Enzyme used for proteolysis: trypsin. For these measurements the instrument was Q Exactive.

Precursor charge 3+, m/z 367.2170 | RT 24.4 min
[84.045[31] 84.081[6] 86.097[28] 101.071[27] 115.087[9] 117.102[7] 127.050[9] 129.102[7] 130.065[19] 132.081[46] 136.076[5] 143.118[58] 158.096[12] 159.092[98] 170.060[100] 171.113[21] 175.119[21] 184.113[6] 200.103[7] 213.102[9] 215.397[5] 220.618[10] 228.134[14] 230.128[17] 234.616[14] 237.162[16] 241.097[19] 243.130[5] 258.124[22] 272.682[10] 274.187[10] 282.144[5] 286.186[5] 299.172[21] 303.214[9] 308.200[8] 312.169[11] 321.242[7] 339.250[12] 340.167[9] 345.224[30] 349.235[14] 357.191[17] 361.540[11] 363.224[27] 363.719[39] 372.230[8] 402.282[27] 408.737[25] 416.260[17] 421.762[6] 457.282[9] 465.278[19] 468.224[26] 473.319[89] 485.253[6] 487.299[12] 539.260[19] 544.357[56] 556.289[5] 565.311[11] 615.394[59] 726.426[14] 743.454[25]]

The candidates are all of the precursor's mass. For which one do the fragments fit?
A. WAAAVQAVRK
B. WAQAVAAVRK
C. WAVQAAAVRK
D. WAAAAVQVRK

C
Matched b and y fragment ions: 7 for A, 10 for B, 16 for C and 5 for D.

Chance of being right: 0.99
Fragment ions: 159.092 imm W; 473.319 y4+; 615.394 y6+; 143.118 int. AV-CO; 544.357 y5+; 363.719 y7-NH3++; 84.045 imm Q-NH3; 402.282 y3+; 101.071 imm Q; 468.224 b4-NH3+; 743.454 y7+; 258.124 b2+; 171.113 int. AV; 299.172 int. AVQ; 539.260 b5-NH3+; 357.191 b3+; 230.128 a2+; 237.162 y4++; 228.134 int. VQ; 726.426 y7-NH3+; 361.540 parent-NH3+++; 272.682 y5++; 303.214 y2+; 457.282 y9++; 308.200 y6++; 372.230 y7++; 200.103 int. QA; 129.102 y1-H2O+; 84.081 imm K-NH3; 421.762 y8++; 485.253 b4+; 556.289 b5+; 286.186 y2-NH3+